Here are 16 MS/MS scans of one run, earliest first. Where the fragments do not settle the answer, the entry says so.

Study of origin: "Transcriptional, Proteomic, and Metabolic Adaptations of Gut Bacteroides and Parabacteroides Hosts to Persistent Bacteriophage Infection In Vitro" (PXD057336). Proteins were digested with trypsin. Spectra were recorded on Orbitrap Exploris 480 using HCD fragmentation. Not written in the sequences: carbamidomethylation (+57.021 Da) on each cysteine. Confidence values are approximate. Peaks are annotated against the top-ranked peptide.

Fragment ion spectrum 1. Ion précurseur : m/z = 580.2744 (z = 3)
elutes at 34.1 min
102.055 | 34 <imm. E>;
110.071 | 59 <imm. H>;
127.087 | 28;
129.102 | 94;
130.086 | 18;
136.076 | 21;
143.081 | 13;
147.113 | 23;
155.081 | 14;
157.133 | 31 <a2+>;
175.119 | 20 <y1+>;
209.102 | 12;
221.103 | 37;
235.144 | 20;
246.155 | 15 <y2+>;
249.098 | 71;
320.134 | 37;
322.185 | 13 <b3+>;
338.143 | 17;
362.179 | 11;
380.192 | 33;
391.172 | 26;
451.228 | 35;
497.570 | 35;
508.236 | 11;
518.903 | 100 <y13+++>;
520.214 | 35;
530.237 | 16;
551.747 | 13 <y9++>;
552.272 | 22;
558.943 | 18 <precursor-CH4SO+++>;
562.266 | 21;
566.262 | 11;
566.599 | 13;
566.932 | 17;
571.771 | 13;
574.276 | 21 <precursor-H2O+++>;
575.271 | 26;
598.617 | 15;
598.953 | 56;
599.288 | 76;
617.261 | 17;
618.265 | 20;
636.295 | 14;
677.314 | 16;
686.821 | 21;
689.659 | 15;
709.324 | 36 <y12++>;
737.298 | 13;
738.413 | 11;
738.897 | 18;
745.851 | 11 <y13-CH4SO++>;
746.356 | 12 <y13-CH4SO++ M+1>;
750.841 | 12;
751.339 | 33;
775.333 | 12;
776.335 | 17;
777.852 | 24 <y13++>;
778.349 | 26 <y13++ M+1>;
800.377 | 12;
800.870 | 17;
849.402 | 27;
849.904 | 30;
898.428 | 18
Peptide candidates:
1. AIHDTVHEM[+15.9949]AKDEAR, probability 30%
Observed mass: 1737.801 Da

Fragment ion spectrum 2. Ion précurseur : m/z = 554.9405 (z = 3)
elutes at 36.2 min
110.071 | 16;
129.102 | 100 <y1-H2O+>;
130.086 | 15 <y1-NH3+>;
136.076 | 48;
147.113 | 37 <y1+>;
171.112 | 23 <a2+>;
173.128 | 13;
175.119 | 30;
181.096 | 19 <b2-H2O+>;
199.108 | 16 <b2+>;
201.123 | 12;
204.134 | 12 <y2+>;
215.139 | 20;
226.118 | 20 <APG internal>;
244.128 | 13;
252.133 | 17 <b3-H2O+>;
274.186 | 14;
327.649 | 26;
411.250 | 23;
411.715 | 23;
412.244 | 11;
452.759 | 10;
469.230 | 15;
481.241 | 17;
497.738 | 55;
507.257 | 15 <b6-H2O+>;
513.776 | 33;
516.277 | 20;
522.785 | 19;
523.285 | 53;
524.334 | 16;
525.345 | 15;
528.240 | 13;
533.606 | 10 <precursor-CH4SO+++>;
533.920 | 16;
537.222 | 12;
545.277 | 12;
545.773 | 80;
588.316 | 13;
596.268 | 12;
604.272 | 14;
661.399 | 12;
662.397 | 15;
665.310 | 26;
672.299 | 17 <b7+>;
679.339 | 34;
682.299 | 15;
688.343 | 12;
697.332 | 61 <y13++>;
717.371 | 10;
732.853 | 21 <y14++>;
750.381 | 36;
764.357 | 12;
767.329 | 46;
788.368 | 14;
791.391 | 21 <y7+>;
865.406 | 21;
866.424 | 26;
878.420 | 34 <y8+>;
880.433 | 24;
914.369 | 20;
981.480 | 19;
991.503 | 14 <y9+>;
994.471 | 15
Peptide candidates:
1. PTAPGTM[+15.9949]ISNDTEKGK, probability 85%
Share of listed intensity explained: 30% | Observed mass: 1661.800 Da | Order not shown by the fragments: P1-T2, P4-M7, N10-K14

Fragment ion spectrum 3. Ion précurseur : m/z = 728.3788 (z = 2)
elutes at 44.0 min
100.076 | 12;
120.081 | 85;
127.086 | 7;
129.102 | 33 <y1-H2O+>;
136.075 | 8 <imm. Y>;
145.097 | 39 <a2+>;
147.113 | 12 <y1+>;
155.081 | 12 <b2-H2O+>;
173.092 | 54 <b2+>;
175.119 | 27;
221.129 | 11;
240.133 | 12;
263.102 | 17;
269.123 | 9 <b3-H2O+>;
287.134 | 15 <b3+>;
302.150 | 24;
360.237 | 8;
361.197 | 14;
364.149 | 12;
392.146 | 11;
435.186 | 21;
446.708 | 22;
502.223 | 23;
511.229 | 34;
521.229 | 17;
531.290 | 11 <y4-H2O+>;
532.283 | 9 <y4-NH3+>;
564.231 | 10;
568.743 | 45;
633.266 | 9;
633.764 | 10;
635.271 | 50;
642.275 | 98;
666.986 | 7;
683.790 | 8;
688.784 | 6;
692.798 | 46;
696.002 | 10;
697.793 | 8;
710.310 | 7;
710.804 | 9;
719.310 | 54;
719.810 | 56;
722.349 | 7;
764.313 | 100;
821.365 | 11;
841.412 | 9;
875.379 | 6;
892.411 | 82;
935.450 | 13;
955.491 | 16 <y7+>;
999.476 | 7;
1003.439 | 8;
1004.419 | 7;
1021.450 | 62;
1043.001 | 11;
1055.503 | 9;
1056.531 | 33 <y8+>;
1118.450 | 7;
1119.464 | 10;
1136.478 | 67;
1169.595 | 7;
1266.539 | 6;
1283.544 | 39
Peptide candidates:
1. ATNLTYDKW[+15.9949]TVK, probability 25%
Observed mass: 1454.743 Da

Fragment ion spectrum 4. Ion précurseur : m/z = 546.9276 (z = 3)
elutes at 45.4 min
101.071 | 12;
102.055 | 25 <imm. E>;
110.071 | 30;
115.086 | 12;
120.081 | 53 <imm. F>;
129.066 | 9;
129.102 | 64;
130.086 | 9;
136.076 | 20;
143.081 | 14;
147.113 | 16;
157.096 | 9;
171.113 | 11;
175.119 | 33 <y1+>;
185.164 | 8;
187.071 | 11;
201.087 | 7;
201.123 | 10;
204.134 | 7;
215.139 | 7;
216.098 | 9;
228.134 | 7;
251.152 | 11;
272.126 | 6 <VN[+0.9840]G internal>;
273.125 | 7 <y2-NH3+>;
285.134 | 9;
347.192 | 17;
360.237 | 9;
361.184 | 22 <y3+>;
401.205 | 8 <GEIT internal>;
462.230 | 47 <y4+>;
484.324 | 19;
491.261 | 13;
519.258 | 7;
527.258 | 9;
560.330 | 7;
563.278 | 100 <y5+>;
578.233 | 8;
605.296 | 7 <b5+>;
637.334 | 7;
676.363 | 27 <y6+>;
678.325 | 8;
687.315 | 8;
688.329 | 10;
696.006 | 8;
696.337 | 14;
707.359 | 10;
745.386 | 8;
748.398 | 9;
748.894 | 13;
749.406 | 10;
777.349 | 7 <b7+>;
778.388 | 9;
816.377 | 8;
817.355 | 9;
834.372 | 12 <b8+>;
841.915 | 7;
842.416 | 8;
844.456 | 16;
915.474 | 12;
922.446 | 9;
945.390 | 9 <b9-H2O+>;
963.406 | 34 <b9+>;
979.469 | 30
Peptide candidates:
1. FKDVN[+0.9840]GDGEITTADR, probability 85%
Share of listed intensity explained: 40% | Observed mass: 1637.761 Da | Order not shown by the fragments: F1-N5, G6-D7, A13-D14

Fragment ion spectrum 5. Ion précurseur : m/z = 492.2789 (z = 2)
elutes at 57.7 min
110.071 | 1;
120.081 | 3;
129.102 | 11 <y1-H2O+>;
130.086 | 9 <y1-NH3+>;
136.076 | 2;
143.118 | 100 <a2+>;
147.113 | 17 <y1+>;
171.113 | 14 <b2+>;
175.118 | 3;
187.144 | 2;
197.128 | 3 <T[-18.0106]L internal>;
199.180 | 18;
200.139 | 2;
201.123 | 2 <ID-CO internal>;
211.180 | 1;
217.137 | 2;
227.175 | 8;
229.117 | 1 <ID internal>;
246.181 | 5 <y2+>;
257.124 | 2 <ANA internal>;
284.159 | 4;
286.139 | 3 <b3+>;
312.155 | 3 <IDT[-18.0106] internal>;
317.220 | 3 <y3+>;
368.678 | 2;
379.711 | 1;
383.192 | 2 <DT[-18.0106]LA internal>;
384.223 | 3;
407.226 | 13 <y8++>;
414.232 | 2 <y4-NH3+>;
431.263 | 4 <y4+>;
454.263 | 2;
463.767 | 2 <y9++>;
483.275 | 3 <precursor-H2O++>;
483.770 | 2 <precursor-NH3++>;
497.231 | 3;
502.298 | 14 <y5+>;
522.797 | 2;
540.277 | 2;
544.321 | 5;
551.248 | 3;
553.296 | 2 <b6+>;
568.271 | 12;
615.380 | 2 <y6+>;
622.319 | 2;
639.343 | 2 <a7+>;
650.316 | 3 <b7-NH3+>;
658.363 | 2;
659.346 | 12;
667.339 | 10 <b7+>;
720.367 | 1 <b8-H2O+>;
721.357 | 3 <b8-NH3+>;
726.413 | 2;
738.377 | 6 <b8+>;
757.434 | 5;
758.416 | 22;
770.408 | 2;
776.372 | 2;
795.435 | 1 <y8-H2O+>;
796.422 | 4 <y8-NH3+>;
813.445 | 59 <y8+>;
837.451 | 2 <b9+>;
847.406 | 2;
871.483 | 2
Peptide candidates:
1. GIDT[-18.0106]LANAVK, probability 85%
2. GID[-18.0106]TLANAVK, probability 5%
Share of listed intensity explained: 70% | Protein's organism: Bacteroides intestinalis | Observed mass: 982.543 Da | Order not shown by the fragments: none

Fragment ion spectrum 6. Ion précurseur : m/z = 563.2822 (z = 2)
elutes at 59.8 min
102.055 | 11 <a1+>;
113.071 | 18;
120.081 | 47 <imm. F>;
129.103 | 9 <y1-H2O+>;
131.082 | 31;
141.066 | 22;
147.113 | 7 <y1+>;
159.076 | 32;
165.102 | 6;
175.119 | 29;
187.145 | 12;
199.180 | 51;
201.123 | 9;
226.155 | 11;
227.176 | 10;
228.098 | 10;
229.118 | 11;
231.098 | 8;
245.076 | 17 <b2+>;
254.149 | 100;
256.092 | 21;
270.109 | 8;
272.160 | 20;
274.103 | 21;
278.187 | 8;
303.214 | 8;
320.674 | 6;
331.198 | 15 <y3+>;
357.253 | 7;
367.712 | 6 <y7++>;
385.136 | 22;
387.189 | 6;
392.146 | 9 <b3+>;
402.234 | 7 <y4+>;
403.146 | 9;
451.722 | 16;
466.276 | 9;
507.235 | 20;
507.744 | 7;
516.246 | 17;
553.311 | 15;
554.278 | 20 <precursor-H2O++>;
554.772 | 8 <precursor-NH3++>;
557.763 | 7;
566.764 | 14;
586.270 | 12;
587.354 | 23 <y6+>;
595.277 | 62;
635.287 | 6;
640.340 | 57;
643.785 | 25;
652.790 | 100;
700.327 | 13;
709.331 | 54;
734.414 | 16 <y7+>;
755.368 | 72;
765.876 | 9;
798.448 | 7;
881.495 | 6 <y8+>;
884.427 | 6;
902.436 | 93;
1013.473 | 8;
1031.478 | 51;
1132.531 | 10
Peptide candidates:
1. EDFFGKAPSK, probability 75%
Observed mass: 1124.550 Da

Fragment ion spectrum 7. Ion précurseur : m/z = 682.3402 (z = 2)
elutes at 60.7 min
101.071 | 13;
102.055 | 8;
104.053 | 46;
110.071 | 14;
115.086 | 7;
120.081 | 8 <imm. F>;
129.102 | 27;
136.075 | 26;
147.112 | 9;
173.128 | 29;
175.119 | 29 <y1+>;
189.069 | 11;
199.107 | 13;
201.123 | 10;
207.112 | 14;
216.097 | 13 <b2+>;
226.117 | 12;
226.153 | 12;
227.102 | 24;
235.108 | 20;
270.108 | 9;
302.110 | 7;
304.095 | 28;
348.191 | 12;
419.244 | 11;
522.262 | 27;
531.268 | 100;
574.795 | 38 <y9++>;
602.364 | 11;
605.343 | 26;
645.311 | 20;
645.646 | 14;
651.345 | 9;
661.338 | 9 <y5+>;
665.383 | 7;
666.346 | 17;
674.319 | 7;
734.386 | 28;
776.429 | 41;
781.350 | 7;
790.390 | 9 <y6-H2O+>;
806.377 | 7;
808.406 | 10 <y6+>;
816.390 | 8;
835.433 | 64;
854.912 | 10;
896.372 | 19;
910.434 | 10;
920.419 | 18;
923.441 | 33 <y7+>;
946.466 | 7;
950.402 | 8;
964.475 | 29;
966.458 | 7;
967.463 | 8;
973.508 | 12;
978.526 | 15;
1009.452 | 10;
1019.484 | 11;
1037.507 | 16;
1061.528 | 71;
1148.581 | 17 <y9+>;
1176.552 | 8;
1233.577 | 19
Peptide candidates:
1. TNPKDFWNVSR, probability 85%
Share of listed intensity explained: 14% | Observed mass: 1362.666 Da | Order not shown by the fragments: T1-N2, P3-K4, W7-S10

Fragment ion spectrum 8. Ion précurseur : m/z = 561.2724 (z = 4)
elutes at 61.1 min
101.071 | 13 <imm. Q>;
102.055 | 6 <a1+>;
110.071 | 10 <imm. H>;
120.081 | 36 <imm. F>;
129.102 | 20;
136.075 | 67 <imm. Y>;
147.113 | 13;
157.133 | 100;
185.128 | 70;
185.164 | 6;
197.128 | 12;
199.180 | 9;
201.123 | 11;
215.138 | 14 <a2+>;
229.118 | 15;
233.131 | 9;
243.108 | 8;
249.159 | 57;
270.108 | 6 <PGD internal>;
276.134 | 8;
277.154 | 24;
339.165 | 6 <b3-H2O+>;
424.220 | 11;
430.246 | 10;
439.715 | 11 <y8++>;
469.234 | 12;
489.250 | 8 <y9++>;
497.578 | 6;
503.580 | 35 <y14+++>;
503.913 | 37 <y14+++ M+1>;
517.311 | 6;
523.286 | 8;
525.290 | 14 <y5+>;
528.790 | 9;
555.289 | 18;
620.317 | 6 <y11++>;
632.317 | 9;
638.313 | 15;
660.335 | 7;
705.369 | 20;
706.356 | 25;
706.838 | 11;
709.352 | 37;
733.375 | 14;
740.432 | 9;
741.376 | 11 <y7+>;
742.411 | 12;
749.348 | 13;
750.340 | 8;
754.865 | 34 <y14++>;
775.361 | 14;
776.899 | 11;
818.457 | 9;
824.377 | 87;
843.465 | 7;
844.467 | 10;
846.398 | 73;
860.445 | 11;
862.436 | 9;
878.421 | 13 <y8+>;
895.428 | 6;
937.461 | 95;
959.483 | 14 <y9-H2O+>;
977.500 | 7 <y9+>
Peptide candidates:
1. ELNQFTPGDYVVHTDHGVGR isolated at M+1, probability 85%
Share of listed intensity explained: 27% | Protein's organism: Bacteroides intestinalis | Observed mass: 2241.060 Da (M+1 peak) | Order not shown by the fragments: E1-T6, P7-D9, Y10-V11, T14-D15, H16-R20

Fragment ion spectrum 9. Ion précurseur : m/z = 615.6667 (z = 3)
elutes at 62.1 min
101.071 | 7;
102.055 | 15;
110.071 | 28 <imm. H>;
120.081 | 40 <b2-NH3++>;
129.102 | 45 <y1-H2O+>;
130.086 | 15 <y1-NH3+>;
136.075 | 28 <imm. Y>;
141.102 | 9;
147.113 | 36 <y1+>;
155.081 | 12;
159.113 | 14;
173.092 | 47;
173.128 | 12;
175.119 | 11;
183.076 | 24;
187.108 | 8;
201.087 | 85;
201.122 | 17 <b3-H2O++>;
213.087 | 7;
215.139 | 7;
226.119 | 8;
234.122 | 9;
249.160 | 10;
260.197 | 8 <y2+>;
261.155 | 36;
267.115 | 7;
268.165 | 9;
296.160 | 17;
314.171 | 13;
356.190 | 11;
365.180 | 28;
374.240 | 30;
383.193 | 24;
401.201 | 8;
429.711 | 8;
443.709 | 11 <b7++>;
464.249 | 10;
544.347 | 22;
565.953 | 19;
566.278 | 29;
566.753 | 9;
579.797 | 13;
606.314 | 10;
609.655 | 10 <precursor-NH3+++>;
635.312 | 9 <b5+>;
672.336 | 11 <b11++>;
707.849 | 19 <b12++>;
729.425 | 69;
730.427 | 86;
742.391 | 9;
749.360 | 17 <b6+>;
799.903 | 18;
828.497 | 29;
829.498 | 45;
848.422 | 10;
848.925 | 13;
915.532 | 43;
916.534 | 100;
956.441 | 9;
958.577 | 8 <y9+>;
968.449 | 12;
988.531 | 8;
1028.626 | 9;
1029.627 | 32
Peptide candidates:
1. RVYTDNHMNVIAVALK isolated at M+1, probability 85%
Share of listed intensity explained: 22% | Observed mass: 1843.978 Da (M+1 peak) | Order not shown by the fragments: R1-D5, M8-I11, V13-A14

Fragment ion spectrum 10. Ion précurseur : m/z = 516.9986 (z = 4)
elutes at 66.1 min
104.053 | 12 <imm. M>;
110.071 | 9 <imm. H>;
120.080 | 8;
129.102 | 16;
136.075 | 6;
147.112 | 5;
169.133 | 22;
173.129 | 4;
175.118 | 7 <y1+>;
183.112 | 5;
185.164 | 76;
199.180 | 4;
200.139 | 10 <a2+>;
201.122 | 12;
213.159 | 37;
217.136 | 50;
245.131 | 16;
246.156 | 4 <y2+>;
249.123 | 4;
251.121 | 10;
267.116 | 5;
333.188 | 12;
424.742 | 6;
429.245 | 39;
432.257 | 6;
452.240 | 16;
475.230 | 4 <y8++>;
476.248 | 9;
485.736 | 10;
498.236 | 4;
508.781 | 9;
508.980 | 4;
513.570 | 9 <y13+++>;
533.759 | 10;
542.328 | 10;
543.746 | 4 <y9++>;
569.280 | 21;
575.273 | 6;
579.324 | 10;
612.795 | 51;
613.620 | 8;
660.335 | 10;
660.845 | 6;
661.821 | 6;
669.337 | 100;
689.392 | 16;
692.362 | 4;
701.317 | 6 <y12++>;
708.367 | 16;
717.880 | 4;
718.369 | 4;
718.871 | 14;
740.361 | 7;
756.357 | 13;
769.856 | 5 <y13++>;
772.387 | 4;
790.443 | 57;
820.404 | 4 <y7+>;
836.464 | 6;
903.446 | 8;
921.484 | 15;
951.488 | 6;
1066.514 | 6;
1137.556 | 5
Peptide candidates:
1. NLDAIHDTVHEMAKDEAR, probability 50%
Observed mass: 2063.965 Da

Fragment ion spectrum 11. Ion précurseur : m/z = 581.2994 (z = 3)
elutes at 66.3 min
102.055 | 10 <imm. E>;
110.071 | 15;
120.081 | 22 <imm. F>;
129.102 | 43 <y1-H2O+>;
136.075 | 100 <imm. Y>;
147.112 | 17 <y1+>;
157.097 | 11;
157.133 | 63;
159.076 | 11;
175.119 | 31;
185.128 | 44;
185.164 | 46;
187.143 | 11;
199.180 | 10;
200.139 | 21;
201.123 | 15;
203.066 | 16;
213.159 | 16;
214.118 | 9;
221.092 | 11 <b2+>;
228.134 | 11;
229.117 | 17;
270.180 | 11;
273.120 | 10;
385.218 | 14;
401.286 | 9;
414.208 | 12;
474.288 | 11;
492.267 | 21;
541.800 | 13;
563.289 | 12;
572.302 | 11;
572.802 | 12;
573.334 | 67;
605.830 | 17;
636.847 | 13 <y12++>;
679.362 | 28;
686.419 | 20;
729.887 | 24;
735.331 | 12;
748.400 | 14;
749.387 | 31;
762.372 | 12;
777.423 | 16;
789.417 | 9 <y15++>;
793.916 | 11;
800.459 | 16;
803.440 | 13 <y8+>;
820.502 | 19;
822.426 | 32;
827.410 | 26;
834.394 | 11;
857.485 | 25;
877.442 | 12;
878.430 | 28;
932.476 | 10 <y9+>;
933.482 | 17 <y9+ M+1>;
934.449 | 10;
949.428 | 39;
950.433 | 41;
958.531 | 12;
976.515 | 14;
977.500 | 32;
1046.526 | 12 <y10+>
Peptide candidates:
1. YGTFILNEGASLRGDK isolated at M+1, probability 85%
Share of listed intensity explained: 21% | Observed mass: 1740.876 Da (M+1 peak) | Order not shown by the fragments: T3-F4, G9-D15

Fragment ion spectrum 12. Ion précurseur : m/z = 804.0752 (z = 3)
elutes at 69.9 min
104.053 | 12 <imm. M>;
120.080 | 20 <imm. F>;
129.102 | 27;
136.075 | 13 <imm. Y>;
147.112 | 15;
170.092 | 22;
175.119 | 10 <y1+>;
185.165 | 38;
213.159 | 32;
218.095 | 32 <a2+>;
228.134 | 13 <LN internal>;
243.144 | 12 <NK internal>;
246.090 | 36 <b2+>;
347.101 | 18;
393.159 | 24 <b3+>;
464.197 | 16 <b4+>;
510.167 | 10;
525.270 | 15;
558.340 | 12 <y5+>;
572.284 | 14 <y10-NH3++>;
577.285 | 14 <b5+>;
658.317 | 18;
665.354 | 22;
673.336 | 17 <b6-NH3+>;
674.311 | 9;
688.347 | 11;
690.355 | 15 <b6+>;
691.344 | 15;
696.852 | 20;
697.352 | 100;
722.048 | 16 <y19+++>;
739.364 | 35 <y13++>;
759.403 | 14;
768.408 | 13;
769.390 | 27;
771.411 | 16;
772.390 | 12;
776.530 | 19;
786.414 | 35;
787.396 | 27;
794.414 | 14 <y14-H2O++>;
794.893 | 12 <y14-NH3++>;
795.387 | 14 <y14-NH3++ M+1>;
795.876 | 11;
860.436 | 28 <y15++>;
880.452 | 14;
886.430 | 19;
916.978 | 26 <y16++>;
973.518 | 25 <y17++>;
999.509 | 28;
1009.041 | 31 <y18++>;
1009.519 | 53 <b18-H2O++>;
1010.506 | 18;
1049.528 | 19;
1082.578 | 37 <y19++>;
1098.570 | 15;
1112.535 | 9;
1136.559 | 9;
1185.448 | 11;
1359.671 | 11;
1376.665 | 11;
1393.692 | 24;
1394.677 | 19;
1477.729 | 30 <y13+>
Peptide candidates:
1. NMFALLNKPGYEEESKAIQAR isolated at M+1, probability 90%
Share of listed intensity explained: 43% | Protein's organism: Bacteroides intestinalis | Observed mass: 2409.204 Da (M+1 peak) | Order not shown by the fragments: N1-M2, N7-K8, P9-K16, A17-A20

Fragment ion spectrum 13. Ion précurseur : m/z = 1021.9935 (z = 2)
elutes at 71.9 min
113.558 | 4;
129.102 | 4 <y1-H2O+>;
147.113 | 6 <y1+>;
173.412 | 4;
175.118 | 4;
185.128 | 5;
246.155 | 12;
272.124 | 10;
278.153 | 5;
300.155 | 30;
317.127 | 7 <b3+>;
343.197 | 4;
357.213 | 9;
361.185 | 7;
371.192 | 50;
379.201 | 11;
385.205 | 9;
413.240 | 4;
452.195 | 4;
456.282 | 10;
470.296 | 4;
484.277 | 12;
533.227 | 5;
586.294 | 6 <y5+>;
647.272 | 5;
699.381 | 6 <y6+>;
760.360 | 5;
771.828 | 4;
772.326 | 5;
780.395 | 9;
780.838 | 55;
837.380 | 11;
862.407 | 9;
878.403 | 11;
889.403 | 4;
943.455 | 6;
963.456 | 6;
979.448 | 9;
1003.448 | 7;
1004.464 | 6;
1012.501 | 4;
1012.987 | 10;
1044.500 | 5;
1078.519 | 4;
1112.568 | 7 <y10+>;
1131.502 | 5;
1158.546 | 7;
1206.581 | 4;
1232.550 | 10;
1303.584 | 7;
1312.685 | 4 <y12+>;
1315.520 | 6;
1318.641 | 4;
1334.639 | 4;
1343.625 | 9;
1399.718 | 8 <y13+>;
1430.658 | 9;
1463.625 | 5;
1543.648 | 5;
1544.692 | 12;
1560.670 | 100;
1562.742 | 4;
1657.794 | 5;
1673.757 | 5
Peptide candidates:
1. MANYYSSIDQAVINNNPK isolated at M+1, probability 75%
Observed mass: 2041.972 Da (M+1 peak)

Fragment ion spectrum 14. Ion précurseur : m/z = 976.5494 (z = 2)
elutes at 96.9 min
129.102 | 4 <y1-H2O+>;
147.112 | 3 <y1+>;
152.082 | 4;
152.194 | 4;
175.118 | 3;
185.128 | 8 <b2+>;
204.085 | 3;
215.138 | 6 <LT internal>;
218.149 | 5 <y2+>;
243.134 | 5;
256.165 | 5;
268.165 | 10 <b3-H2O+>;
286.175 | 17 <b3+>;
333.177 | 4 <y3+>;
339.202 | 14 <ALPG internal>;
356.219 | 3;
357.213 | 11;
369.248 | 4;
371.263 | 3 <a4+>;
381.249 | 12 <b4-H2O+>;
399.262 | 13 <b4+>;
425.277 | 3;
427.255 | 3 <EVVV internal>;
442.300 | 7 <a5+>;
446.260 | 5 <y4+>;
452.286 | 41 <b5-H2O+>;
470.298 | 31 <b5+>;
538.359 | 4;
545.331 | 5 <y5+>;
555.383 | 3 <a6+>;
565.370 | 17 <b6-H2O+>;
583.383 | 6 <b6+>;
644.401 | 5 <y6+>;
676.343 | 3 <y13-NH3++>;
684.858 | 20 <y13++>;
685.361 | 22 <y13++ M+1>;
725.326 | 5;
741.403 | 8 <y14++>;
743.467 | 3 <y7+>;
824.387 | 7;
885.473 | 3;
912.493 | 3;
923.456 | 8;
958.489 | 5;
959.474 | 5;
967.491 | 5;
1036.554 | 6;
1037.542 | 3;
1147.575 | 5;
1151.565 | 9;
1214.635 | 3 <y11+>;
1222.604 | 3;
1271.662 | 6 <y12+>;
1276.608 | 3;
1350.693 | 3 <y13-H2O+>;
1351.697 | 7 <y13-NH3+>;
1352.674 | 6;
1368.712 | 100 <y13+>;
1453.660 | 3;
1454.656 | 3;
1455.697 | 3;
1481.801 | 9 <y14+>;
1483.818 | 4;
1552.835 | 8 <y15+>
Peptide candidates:
1. ALTIALPGNNNEVVVLDAK isolated at M+1, probability 99%
Share of listed intensity explained: 75% | Observed mass: 1951.084 Da (M+1 peak) | Order not shown by the fragments: A1-L2, N9-E12

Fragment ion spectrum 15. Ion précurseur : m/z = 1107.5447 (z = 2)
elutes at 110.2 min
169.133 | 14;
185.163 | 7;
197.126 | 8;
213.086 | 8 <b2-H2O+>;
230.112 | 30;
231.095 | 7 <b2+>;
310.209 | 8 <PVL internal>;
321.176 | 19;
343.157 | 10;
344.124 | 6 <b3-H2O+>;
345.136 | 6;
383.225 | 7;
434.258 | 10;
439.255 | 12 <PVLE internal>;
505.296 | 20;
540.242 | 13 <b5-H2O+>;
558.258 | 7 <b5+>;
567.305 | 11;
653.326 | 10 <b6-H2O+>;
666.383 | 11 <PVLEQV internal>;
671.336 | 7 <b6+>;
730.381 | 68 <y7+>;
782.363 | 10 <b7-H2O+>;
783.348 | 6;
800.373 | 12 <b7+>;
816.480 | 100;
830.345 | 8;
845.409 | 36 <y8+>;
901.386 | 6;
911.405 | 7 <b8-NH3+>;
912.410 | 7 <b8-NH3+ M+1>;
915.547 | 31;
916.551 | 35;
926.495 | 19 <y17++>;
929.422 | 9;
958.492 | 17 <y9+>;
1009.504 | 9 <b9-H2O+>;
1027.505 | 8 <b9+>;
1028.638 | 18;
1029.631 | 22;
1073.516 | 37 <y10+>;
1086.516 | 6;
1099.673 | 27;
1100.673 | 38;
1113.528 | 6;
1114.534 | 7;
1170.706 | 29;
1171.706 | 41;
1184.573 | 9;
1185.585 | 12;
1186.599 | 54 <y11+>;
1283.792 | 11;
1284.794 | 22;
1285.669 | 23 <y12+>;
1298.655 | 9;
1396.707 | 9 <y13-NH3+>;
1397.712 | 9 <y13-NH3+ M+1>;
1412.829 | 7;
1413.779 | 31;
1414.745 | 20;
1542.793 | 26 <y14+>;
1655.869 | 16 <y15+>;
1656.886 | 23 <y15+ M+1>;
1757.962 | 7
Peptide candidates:
1. ETMPVLEQVLDIDPTNTAAR isolated at M+1, probability 90%
Share of listed intensity explained: 42% | Observed mass: 2213.075 Da (M+1 peak) | Order not shown by the fragments: E1-T2, P4-V5, P14-R20

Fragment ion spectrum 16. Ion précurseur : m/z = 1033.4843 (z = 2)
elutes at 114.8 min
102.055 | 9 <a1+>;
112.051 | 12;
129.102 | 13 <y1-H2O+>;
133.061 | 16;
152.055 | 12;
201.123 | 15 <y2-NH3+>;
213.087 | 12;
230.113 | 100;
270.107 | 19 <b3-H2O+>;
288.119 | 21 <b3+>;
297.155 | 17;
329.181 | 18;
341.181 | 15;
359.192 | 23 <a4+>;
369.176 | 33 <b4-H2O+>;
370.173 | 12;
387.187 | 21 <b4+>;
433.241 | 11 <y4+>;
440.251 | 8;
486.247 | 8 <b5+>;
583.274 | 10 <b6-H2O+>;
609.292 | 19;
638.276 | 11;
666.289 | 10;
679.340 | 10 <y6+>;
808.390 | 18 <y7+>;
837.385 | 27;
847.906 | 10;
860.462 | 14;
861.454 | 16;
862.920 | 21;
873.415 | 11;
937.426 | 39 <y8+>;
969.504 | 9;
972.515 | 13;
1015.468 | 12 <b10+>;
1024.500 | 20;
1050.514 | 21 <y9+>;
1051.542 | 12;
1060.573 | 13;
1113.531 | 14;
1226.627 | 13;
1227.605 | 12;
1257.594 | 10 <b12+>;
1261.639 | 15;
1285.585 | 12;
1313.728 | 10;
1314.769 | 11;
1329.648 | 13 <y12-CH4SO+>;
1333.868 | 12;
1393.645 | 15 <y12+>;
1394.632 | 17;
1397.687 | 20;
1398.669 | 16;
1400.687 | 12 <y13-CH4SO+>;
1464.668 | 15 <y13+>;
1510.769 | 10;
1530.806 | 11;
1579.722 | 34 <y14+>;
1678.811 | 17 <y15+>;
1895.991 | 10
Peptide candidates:
1. EGTVVDADDLIEEM[+15.9949]VNTAK isolated at M+1, probability 99%
Share of listed intensity explained: 39% | Protein's organism: Bacteroides intestinalis | Observed mass: 2064.954 Da (M+1 peak) | Order not shown by the fragments: E1-T3, D8-L10, M14-V15, N16-K19